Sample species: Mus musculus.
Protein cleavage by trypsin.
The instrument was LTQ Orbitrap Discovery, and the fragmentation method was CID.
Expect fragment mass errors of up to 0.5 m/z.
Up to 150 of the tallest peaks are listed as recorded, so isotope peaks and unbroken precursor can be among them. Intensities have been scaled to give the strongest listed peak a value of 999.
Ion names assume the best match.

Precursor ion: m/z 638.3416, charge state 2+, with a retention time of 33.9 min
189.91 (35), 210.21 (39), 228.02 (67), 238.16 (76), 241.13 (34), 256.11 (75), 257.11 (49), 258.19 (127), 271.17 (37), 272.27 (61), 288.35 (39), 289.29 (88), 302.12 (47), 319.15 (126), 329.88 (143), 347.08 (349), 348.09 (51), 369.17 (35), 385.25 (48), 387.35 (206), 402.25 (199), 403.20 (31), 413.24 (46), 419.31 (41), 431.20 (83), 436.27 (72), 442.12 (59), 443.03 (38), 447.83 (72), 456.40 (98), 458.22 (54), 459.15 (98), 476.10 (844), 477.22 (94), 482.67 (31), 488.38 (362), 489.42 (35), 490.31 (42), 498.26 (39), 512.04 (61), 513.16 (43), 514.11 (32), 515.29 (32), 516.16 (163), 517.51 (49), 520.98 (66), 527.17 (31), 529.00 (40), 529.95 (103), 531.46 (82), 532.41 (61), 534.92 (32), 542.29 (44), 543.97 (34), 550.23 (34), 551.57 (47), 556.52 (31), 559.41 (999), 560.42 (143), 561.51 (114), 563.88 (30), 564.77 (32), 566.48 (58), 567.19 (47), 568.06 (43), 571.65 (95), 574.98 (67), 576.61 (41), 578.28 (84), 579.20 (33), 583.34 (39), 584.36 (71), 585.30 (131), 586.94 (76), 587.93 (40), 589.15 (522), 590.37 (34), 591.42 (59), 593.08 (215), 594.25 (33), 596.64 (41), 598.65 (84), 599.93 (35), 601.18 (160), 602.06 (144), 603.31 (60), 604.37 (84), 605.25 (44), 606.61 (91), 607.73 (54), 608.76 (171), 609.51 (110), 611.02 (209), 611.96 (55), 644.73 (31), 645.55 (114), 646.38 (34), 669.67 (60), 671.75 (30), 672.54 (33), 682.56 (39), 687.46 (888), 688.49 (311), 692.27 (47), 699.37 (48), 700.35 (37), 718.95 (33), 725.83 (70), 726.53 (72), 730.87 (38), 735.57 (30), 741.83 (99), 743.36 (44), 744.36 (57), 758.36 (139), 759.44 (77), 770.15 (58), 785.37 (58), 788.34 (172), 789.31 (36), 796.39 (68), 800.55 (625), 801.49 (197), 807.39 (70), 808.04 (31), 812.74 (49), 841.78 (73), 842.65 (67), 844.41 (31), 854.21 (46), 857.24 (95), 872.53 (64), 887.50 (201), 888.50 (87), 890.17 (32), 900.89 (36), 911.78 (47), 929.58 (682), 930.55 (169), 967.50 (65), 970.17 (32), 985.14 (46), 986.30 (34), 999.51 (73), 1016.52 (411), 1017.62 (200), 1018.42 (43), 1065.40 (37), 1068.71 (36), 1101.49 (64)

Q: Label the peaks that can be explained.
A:
| m/z | ion |
|---|---|
| 387.35 | y3 |
| 488.38 | y4 |
| 559.41 | y5 |
| 687.46 | y6 |
| 800.55 | y7 |
| 929.58 | y8 |
| 529.95 | y9 2+ |
| 347.08 | b2 |
| 476.10 | b3 |
| 589.15 | b4 |
| 788.34 | b6 |
| 1101.49 | b9 |
| 458.22 | b3-H2O |
| 699.37 | b5-H2O |
| 319.15 | a2 |
| 477.22 | b3 M+1 |
| 489.42 | y4 M+1 |
| 560.42 | y5 M+1 |
| 688.49 | y6 M+1 |
| 789.31 | b6 M+1 |
| 801.49 | y7 M+1 |
| 930.55 | y8 M+1 |

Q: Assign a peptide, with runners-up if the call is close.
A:
1. [Carbamidomethyl]-C[Carbamidomethyl]EEIKATVIR (confidence 85%)

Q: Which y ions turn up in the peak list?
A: y3, y4, y5, y6, y7, y8 and y9.